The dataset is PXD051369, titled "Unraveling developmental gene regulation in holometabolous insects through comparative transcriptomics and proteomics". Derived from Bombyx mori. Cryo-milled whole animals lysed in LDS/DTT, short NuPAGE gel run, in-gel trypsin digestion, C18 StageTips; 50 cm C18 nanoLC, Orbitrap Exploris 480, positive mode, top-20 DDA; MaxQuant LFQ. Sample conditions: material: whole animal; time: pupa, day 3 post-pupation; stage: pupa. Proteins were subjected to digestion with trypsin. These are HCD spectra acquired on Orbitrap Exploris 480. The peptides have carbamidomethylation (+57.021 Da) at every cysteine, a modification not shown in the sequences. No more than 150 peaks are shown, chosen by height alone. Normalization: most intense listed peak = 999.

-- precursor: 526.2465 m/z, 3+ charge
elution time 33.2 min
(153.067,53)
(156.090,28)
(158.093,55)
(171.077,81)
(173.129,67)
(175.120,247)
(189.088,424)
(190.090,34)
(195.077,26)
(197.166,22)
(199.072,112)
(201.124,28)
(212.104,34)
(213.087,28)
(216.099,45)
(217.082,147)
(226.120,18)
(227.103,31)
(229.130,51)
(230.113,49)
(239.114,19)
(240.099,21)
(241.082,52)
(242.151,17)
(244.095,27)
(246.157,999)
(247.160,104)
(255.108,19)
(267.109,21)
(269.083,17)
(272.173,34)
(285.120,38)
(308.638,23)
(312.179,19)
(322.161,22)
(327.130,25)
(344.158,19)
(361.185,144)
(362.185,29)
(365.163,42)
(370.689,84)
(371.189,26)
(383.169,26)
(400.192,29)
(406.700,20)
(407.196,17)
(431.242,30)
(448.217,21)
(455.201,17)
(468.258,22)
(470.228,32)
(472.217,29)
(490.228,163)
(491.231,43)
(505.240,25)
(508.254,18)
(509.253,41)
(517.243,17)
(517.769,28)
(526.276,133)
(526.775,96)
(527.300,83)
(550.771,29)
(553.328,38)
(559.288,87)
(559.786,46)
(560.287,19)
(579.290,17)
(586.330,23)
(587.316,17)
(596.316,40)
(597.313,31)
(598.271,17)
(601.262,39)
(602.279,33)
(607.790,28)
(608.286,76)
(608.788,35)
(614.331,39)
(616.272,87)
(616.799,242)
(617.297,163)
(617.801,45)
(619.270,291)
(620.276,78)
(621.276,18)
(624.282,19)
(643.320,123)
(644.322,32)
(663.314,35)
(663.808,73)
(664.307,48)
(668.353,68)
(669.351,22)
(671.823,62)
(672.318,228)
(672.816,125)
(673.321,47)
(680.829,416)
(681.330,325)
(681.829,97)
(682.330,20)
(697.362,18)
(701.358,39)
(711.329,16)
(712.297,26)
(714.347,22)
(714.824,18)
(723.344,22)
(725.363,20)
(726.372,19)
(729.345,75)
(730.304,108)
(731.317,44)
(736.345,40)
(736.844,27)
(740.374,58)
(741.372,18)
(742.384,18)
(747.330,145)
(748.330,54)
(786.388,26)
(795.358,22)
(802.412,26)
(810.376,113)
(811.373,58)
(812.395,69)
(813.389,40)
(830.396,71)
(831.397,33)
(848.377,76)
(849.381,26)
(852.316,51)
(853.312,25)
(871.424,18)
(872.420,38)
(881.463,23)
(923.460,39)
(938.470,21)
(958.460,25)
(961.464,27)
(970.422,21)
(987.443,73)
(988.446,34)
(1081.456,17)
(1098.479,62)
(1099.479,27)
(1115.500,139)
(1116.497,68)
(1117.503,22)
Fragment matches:
175.12	y1 +R
246.16	y2 +A
361.19	y3 +D
490.23	y4 +E
619.27	y5 +E
747.33	y6 +Q
848.38	y7 +T
961.46	y8 +L
559.29	y9++ +R
616.80	y10++ +D
680.83	y11++ +Q
217.08	b2 +DT
616.27	b5 +QDR
308.64	b5++
830.40	b7 +LT
958.46	b8 +Q
158.09	y1-NH3
229.13	y2-NH3
344.16	y3-NH3
472.22	y4-H2O
601.26	y5-H2O
730.30	y6-NH3
365.16	y6-H2O++
550.77	y9-NH3++
607.79	y10-H2O++
608.29	y10-NH3++
671.82	y11-H2O++
672.32	y11-NH3++
199.07	b2-H2O
327.13	b3-H2O
812.40	b7-H2O
406.70	b7-H2O++
407.20	b7-NH3++
189.09	a2
802.41	a7
212.10	TQ-H2O internal
216.10	QD-CO internal
230.11	TQ internal
244.10	QD internal
400.19	QDR internal
190.09	a2 iso1
247.16	y2 iso1
362.19	y3 iso1
491.23	y4 iso1
559.79	y9++ iso1
560.29	y9++ iso2
608.79	y10-NH3++ iso1
617.30	y10++ iso1
617.80	y10++ iso2
620.28	y5 iso1
621.28	y5 iso2
672.82	y11-NH3++ iso1
673.32	y11-NH3++ iso2
681.33	y11++ iso1
681.83	y11++ iso2
682.33	y11++ iso3
748.33	y6 iso1
831.40	b7 iso1
849.38	y7 iso1
Proposed sequence: DTQDRLTQEEDAR
Match probability: 99%
PTMs: none; Formula: C61H101N21O28; Intensity explained: 64%; Neutral mass: 1575.718 Da; Order not shown by the fragments: D1-T2